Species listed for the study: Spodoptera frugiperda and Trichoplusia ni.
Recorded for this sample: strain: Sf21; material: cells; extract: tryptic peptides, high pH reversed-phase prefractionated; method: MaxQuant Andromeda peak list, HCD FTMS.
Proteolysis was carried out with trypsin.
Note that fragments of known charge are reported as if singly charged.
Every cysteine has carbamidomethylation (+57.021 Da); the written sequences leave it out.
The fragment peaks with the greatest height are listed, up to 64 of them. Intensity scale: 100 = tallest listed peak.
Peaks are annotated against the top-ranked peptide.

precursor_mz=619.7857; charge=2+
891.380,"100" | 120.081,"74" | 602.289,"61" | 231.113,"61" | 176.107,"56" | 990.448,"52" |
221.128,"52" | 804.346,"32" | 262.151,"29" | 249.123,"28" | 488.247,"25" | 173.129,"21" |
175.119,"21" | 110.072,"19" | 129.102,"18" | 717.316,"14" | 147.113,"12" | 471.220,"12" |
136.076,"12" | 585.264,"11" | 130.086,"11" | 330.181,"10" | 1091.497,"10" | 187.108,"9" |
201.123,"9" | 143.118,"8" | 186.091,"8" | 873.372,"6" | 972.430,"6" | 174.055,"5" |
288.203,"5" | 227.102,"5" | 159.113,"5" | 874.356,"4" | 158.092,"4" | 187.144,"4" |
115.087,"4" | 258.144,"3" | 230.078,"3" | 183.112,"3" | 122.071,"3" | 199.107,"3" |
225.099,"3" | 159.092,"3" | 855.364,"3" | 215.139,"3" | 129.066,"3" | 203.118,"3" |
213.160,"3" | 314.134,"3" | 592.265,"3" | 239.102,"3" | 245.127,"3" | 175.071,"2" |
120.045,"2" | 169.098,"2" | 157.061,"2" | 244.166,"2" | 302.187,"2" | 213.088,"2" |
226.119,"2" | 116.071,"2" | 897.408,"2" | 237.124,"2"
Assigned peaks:
imm(F): 120.081
int(SS-H2O): 157.061
y1-NH3: 158.092
int(VS-CO): 159.113
int(VS-H2O): 169.098
int(TV-CO): 173.129
int(SS): 175.071
y1: 175.119
int(TV-H2O): 183.112
int(VS): 187.108
int(PE-CO): 199.107
int(TV): 201.123
a2: 221.128
int(PE): 227.102
int(DN): 230.078
b2-H2O: 231.113
y2-NH3: 245.127
b2: 249.123
y2: 262.151
int(PES): 314.134
b3-H2O: 330.181
y4-NH3: 471.220
y4: 488.247
y5-NH3: 585.264
y5: 602.289
y6: 717.316
y7: 804.346
y8-H2O: 873.372
y8-NH3: 874.356
y8: 891.380
y9-H2O: 972.430
y9: 990.448
y10: 1091.497
Proposed sequence: FTVSSDNPESR
Certainty: 99%
Other contenders: none
Mods: none
Backbone bonds with an ion: 9 of 10
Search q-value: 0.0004
Order taken from the database: P8-E9